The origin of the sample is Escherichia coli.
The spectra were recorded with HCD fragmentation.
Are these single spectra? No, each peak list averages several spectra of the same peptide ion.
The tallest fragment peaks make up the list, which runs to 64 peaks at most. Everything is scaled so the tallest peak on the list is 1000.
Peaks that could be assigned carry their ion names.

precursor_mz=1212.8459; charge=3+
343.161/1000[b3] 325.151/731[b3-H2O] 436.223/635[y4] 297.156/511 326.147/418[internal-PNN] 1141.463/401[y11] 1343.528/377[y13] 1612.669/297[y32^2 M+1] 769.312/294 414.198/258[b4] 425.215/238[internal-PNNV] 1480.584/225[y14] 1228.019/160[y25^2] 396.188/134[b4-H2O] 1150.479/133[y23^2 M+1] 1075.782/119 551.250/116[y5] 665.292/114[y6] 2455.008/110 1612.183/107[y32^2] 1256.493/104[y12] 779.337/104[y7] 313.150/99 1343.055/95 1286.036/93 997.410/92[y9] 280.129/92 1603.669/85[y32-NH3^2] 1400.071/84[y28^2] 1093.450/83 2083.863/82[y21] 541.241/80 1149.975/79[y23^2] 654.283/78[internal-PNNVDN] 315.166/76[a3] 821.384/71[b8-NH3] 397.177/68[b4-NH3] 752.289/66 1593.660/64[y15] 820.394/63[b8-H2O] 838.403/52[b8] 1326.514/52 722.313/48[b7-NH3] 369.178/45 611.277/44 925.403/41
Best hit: ENVAPNNVDNN(deam)GVNTGSGGTMLHSDGSSMNNDGMTK (medium) or ENVAPNNVDN(deam)NGVNTGSGGTMLHSDGSSMNNDGMTK (very low)
Too few site-determining ions to place the modification firmly.
Protein match: Uncharacterized protein YbgS (ybgS, P0AAV6)
Location: 51-86